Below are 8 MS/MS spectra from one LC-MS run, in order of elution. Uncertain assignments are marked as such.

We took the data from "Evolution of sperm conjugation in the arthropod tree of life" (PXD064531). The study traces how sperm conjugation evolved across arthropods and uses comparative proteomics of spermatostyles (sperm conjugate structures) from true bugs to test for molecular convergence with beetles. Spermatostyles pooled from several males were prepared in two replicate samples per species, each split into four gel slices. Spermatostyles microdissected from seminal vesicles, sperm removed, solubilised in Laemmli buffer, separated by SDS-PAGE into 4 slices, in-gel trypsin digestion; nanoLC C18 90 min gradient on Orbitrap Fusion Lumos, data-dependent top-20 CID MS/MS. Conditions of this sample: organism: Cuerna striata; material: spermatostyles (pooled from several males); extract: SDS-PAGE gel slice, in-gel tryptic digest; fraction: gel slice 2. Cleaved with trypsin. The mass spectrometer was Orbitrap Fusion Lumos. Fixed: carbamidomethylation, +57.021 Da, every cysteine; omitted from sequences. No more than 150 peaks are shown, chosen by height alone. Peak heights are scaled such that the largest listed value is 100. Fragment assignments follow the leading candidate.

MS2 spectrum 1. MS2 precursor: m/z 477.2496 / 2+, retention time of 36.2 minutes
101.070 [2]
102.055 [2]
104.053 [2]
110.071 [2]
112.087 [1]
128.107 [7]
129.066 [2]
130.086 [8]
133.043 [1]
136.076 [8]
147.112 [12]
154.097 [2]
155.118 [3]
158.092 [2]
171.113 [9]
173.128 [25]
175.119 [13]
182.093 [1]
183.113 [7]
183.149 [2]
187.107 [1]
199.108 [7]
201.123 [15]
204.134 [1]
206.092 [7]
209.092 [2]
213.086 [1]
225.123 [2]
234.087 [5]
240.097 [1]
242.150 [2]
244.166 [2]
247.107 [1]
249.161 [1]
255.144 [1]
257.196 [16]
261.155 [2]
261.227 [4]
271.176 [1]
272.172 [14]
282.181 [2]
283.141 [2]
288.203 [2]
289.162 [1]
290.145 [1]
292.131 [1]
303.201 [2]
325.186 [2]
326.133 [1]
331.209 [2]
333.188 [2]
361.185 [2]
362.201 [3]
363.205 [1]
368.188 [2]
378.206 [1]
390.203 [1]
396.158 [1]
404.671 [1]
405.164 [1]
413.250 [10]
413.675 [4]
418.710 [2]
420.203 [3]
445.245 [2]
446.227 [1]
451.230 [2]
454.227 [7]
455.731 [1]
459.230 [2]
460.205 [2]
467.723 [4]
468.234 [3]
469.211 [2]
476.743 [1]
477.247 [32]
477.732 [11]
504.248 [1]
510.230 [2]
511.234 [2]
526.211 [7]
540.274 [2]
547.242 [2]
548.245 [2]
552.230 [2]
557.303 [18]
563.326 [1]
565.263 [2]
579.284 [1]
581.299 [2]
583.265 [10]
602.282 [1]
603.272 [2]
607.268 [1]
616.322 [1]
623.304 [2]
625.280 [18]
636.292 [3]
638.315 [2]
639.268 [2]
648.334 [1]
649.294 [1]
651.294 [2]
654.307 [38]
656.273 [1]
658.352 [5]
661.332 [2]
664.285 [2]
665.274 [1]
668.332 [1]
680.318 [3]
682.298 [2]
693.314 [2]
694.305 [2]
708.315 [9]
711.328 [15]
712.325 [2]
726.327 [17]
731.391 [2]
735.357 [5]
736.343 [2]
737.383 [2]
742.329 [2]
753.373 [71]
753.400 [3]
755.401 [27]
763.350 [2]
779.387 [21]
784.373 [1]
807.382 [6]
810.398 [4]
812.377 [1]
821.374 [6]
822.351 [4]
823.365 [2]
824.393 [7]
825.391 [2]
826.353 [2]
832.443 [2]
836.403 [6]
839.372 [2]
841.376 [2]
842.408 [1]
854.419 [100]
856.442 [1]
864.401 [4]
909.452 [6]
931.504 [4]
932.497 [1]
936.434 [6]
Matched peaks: immonium E at 102.06, y1-NH3 at 130.09, y1 at 147.11, internal-VA at 171.11, a2 at 173.13, b2-H2O at 183.11, b2 at 201.12, b3-H2O at 282.18, y3 at 303.20, y7-H2O 2+ at 368.19, y8-H2O 2+ at 418.71, y4 at 454.23, prec 2+ at 477.25, y5-H2O at 565.26, y5 at 583.27, a6 at 623.30, y6-H2O at 636.29, b6 at 651.29, y6 at 654.31, a7 at 680.32, b7 at 708.32, y7-H2O at 735.36, y7-NH3 at 736.34, y7 at 753.37, a8 at 779.39, b8 at 807.38, y8-H2O at 836.40, y8 at 854.42
Candidate peptides:
- VTVAEEGVK and a sodium ion in place of a proton (+21.982 Da), position not fixed by the fragments (prob. 0.90)
Neutral mass: 952.485 Da

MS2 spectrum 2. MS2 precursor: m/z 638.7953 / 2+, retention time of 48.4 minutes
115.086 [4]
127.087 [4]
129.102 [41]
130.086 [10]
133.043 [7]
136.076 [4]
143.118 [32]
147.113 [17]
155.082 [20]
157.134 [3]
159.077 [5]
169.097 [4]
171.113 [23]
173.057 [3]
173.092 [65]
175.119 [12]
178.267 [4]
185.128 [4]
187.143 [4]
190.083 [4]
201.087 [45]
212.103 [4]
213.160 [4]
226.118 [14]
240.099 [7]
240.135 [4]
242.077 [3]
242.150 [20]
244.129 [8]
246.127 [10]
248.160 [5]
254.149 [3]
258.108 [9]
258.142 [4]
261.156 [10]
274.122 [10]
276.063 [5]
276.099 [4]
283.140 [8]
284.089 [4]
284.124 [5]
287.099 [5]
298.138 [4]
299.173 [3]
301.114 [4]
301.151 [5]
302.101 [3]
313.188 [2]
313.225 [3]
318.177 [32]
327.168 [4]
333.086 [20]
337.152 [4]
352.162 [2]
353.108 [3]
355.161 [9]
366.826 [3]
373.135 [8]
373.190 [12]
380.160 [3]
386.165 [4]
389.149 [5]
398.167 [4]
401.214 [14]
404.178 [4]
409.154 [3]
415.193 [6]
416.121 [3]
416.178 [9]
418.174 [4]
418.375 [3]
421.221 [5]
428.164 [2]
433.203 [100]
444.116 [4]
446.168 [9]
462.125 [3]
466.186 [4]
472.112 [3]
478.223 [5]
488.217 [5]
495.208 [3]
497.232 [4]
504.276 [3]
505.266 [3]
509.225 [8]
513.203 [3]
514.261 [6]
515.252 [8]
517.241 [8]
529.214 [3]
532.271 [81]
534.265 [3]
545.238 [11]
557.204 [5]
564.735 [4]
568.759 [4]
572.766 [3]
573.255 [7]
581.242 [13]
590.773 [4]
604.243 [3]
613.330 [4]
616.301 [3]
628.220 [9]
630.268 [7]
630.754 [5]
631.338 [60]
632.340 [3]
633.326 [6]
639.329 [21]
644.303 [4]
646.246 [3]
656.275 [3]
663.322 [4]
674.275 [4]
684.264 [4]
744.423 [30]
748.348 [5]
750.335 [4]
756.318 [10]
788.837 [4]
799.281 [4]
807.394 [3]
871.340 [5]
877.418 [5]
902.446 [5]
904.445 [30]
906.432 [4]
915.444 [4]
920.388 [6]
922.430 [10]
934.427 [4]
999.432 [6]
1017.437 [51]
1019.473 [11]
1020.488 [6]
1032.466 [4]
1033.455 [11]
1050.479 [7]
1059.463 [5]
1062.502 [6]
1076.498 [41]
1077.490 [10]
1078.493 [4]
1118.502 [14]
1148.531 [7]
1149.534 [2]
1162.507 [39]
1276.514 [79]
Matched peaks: y1-H2O at 129.10, y1-NH3 at 130.09, immonium C(cam) at 133.04, y1 at 147.11, internal-GD at 173.06, a2 at 173.09, b2 at 201.09, internal-LV at 213.16, b3-H2O at 240.10, y2-NH3 at 244.13, internal-CL-CO at 246.13, b3 at 258.11, y2 at 261.16, internal-CL at 274.12, internal-DC at 276.06, internal-N[Deamidated]GN at 287.10, y3-NH3 at 301.15, y3 at 318.18, internal-GDC at 333.09, b4 at 373.14, internal-CLV at 373.19, internal-VN[Deamidated]GN at 386.17, internal-DCL at 389.15, y4-H2O at 415.19, y4-NH3 at 416.18, y4 at 433.20, internal-GDCL at 446.17, internal-EGDC at 462.13, internal-DCLV at 488.22, y5-NH3 at 515.25, y5 at 532.27, y6 at 631.34, y6 isotope at 632.34, b6 at 646.25, y7 at 744.42, y8 at 904.45, y9 at 1019.47, y10-NH3 at 1059.46, y10 at 1076.50
Candidate peptides:
- AEGDCLVVN[Deamidated]GNK (prob. 0.99)
Modifications: deamidation on N9
Chemical formula: C51H85N15O21S
Explained intensity: 48%
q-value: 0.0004
Neutral mass: 1275.576 Da

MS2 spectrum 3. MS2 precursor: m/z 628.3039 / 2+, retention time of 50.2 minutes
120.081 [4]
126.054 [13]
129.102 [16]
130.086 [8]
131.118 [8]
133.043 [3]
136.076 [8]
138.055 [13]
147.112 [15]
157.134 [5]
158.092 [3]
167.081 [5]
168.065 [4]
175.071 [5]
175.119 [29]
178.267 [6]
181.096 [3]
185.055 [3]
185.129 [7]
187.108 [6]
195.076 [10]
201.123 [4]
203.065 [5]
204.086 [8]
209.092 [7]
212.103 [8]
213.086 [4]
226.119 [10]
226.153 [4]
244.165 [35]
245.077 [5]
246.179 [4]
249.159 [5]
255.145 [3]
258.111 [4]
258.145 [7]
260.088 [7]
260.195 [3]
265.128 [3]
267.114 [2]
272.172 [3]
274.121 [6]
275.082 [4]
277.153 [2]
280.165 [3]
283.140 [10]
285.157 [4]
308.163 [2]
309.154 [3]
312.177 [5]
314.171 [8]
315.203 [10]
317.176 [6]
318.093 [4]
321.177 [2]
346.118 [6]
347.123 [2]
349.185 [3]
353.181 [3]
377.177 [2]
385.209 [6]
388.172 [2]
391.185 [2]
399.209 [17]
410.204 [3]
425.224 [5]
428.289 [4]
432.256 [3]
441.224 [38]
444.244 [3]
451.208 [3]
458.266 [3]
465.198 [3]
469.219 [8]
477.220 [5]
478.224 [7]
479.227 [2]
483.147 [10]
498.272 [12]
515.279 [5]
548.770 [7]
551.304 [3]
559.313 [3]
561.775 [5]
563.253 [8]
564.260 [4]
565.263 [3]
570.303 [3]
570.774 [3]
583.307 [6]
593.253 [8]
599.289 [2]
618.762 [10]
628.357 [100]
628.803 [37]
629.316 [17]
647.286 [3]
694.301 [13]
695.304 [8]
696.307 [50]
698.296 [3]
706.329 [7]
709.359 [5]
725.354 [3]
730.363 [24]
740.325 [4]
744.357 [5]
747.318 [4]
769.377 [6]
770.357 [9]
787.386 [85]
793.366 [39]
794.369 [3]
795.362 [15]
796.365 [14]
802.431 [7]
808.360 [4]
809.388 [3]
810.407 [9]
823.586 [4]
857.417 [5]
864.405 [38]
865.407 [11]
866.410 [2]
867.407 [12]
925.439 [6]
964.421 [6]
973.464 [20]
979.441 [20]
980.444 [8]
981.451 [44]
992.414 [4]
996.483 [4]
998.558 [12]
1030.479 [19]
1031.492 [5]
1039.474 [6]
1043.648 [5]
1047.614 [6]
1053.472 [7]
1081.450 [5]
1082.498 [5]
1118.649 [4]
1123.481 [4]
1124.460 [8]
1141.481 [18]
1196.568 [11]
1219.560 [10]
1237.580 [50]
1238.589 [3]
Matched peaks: y1-NH3 at 158.09, y1 at 175.12, b2-NH3 at 209.09, b2 at 226.12, a3 at 255.15, b3-H2O at 265.13, b3 at 283.14, y2 at 312.18, y3 at 399.21, a4 at 441.22, b4-H2O at 451.21, b4 at 469.22, y8-H2O 2+ at 478.22, y4 at 498.27, y6 at 730.36, b7-H2O at 740.33, y7-H2O at 769.38, y7-NH3 at 770.36, y7 at 787.39, y8 at 973.46, y9 at 1030.48
Candidate peptides:
- KN[Ammonia-loss]GWGTMVSHR (prob. 0.70)
Neutral mass: 1254.593 Da

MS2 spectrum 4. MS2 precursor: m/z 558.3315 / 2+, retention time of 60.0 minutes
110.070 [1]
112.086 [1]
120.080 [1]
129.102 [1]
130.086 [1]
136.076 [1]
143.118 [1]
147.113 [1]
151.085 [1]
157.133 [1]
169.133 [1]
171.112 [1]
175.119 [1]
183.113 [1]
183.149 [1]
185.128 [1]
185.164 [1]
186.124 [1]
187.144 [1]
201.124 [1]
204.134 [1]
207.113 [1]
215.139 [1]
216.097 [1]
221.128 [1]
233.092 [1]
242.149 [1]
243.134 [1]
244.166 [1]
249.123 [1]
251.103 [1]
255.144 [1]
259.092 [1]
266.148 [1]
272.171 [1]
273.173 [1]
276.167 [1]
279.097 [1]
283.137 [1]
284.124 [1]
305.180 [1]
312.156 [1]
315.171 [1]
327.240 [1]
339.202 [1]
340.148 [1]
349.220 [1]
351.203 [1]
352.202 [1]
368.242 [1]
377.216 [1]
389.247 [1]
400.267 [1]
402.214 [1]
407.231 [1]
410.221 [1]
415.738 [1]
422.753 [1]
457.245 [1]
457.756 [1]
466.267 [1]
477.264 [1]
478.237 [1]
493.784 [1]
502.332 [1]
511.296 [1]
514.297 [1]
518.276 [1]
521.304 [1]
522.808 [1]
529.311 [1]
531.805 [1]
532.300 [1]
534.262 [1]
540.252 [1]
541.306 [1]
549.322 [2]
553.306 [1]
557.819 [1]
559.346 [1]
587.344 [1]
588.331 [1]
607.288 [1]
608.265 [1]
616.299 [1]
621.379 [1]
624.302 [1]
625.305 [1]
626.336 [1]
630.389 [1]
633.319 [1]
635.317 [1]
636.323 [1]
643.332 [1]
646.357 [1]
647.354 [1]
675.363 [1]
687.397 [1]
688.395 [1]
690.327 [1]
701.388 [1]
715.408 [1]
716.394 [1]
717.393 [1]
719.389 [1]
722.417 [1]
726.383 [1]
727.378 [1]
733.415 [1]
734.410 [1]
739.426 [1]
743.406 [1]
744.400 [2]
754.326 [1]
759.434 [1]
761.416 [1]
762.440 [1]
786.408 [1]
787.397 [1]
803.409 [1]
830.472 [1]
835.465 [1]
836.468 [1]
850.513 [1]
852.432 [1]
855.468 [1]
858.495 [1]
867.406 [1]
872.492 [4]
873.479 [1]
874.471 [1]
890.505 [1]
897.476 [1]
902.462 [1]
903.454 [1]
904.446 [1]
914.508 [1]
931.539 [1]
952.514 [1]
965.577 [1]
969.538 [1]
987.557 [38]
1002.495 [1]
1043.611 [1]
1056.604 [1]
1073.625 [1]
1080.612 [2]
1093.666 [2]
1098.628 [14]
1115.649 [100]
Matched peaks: immonium R-NH3 at 112.09, y1-H2O at 129.10, y1-NH3 at 130.09, y1 at 147.11, a2 at 157.13, b2 at 185.13, b3 at 242.15, y2 at 244.17, y3 at 400.27, y8-NH3 2+ at 457.76, y8 2+ at 466.27, y9-NH3 2+ at 514.30, y9 2+ at 522.81, y4-NH3 at 534.26, prec-H2O 2+ at 549.32, y5-H2O at 646.36, y5-H2O isotope at 647.35, b7 at 716.39, b7 isotope at 717.39, y6-H2O at 743.41, y6-NH3 at 744.40, y6 at 761.42, b8-NH3 at 855.47, b8 at 872.49, y8-NH3 at 914.51, y8 at 931.54, b9-NH3 at 952.51, b9 at 969.54, prec at 1115.65
Candidate peptides:
- ALGLPIERPK plus a sodium ion in place of a proton (+21.982 Da), site not determined (prob. 0.40)
Neutral mass: 1114.648 Da

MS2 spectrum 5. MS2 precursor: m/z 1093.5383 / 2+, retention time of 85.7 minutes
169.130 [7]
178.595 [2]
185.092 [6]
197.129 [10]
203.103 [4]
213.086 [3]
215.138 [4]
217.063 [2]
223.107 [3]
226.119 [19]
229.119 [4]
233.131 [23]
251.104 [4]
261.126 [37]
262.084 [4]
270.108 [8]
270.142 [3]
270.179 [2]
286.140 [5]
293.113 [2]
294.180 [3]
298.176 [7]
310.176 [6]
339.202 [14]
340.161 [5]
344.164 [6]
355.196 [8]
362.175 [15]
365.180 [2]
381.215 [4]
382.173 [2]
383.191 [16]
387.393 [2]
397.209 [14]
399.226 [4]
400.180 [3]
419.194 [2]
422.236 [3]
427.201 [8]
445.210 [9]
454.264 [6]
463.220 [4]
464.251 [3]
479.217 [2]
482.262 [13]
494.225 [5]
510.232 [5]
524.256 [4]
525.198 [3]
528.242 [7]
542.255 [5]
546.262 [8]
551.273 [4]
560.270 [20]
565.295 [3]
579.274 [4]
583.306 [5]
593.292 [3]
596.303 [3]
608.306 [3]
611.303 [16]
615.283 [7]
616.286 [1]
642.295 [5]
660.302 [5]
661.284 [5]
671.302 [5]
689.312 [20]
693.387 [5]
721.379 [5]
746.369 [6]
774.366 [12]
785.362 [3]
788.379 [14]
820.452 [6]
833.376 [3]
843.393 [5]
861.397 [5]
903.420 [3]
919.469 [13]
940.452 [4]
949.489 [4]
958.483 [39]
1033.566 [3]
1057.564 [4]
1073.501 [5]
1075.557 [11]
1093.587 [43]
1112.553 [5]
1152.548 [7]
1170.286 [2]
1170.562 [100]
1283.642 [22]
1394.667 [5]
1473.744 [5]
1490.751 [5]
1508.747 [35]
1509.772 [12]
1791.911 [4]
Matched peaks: internal-PDG at 270.11, internal-GLV at 270.18, internal-DGL at 286.14, y2 at 310.18, internal-PQL at 339.20, internal-NPQ at 340.16, internal-LPDG at 383.19, y3 at 397.21, internal-PDGLV at 482.26, y4-H2O at 542.26, y4 at 560.27, internal-PDGLVE at 611.30, y5-H2O at 671.30, y5 at 689.31, y13-NH3 2+ at 746.37, y6 at 788.38, y8 at 958.48, y9 at 1073.50, y10-H2O at 1152.55, y10 at 1170.56, y11 at 1283.64, y12-NH3 at 1394.67, y13-H2O at 1490.75, y13 at 1508.75
Candidate peptides:
- MLTTN[Deamidated]NPQLPDGLVEYSYK at M+2 (prob. 0.40)
- MLTTNN[Deamidated]PQLPDGLVEYSYK at M+2 (prob. 0.35)
- MLTTNNPQLPDGLVEYSYK at M+3 (prob. 0.15)
Either deamidation, or the instrument picked a heavier isotope.
Neutral mass: 2185.062 Da (M+2 peak)

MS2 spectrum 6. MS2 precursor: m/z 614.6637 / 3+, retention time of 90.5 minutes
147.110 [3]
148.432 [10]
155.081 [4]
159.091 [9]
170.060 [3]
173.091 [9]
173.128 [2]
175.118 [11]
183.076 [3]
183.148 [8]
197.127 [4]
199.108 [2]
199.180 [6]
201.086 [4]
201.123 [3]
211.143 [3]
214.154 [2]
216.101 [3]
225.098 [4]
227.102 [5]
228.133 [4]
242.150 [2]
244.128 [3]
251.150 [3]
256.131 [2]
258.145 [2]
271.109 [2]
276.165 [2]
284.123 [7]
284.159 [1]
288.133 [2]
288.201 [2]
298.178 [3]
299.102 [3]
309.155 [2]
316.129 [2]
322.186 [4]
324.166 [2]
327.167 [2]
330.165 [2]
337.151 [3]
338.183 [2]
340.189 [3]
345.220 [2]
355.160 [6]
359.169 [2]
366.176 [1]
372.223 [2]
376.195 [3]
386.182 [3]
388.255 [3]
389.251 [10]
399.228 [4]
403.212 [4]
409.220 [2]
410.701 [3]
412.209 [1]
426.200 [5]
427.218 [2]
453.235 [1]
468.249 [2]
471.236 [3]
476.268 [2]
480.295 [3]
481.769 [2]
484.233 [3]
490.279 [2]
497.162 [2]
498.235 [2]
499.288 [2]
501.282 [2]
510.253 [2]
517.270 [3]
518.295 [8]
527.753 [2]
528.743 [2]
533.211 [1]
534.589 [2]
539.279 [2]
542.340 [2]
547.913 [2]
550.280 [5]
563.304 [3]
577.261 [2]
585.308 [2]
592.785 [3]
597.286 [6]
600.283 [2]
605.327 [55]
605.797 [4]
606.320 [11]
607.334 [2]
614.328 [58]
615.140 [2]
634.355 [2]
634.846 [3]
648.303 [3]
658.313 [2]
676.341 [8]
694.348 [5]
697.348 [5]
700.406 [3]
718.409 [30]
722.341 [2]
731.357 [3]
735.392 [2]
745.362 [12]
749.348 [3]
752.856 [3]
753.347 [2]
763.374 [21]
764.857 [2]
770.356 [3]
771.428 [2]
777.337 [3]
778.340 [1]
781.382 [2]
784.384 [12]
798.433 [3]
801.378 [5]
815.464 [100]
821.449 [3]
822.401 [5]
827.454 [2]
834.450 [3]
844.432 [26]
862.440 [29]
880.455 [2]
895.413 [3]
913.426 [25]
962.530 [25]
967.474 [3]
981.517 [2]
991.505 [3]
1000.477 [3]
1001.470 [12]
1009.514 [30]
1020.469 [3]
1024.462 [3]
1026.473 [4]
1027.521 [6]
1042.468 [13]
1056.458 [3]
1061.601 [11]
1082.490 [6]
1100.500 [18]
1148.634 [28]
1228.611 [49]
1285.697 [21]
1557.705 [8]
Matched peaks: none made
Candidate peptides: unidentified
Neutral mass: 1840.969 Da

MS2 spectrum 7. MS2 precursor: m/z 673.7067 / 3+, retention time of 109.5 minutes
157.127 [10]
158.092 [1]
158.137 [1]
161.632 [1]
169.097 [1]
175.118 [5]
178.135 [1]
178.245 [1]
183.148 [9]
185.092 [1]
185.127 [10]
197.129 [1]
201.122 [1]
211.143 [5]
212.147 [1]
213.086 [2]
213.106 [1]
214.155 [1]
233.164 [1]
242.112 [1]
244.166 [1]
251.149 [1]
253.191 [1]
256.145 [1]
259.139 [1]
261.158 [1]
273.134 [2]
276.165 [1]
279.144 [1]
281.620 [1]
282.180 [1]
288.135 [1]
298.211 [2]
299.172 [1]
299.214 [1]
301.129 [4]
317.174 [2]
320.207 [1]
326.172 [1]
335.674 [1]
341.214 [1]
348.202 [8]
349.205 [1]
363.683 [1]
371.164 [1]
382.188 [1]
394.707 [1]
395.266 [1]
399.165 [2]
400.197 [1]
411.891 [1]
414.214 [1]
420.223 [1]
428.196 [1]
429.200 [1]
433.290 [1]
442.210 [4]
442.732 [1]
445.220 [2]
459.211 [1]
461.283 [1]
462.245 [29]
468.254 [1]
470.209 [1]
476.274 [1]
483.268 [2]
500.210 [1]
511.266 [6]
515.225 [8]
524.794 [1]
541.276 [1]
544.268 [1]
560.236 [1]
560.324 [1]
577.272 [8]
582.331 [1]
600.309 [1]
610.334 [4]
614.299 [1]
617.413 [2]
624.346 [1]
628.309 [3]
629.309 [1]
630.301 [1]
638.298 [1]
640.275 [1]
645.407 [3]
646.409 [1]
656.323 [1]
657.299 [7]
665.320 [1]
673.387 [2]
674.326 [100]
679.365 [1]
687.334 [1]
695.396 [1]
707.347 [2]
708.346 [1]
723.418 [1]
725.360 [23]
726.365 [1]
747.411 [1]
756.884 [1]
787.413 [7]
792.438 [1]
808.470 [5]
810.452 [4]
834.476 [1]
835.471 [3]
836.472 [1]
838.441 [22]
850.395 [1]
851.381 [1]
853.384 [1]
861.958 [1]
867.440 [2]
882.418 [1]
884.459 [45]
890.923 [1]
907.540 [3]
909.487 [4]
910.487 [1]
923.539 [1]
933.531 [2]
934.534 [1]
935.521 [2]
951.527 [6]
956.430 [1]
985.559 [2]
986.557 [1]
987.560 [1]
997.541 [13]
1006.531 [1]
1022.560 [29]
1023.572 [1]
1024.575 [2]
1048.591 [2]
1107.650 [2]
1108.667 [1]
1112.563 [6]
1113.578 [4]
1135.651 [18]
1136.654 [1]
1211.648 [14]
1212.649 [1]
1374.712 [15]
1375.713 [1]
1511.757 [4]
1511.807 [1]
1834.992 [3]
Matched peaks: y1-NH3 at 158.09, y1 at 175.12, internal-IP-CO at 183.15, internal-PD-CO at 185.09, b2 at 185.13, internal-IP at 211.14, internal-IP isotope at 212.15, internal-PD at 213.09, internal-LH at 251.15, y2-NH3 at 259.14, internal-HY-CO at 273.13, y2 at 276.17, internal-WT at 288.14, b3 at 298.21, b3 isotope at 299.21, internal-HY at 301.13, internal-DLP at 326.17, internal-PLH at 348.20, internal-PLH isotope at 349.21, b4 at 395.27, internal-PDW at 399.17, internal-HYV at 400.20, internal-LHY at 414.21, y7 2+ at 442.73, y3-NH3 at 445.22, internal-IPLH at 461.28, y3 at 462.25, internal-PDWT at 500.21, internal-PLHY at 511.27, internal-HYVD at 515.23, y4-NH3 at 560.24, y4 at 577.27, internal-PLHYV at 610.33, a6 at 617.41, b6 at 645.41, b6 isotope at 646.41, y5-H2O at 656.32, y5-NH3 at 657.30, internal-PLHYVD at 725.36, internal-PLHYVD isotope at 726.37, y6 at 787.41, b7 at 808.47, y7-NH3 at 867.44, y7 at 884.46, b8 at 907.54, y15-NH3 2+ at 909.49, y8 at 997.54, b9 at 1022.56, a10 at 1107.65, y9 at 1112.56, b10 at 1135.65, b10 isotope at 1136.65, y10 at 1211.65, y10 isotope at 1212.65, y11 at 1374.71, y11 isotope at 1375.71, y12 at 1511.76, y15 at 1834.99
Candidate peptides:
- AIIPLHYVDLPLPDWTR (prob. 0.75)
Neutral mass: 2018.098 Da

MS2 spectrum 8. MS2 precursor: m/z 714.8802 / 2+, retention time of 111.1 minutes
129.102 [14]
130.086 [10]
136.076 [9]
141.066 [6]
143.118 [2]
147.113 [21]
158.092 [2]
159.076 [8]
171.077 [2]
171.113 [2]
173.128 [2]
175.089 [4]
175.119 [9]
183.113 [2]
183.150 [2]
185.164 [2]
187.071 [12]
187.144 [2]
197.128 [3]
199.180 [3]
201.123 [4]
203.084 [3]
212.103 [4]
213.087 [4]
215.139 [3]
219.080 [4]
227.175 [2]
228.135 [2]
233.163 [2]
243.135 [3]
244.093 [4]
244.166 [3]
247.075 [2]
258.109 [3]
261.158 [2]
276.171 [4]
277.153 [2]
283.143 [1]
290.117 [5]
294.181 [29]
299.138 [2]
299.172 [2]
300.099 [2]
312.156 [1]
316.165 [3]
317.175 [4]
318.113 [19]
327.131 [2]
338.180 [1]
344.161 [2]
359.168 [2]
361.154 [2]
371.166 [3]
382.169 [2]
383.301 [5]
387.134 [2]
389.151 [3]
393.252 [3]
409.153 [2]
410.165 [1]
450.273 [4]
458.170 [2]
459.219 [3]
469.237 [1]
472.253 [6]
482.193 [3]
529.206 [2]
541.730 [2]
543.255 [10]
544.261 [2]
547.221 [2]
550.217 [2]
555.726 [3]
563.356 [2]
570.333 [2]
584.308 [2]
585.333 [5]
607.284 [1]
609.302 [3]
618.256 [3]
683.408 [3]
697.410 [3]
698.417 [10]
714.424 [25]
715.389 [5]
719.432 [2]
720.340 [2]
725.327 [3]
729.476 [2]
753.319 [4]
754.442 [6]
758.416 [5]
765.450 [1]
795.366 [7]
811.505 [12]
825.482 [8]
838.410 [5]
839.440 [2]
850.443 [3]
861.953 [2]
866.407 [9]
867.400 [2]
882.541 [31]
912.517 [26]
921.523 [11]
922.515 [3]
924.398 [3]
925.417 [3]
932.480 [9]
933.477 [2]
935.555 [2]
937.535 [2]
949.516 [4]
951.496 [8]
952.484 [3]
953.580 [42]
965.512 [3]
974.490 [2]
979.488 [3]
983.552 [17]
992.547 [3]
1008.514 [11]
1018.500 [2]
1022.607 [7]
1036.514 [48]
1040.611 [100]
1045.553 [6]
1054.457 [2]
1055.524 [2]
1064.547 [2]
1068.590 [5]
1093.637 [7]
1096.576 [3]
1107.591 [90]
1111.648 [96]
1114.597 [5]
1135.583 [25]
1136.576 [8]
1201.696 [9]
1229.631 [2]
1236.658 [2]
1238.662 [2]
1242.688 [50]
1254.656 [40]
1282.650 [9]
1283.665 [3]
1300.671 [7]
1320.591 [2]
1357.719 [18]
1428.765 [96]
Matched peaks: none made
Candidate peptides: not identified
Neutral mass: 1427.746 Da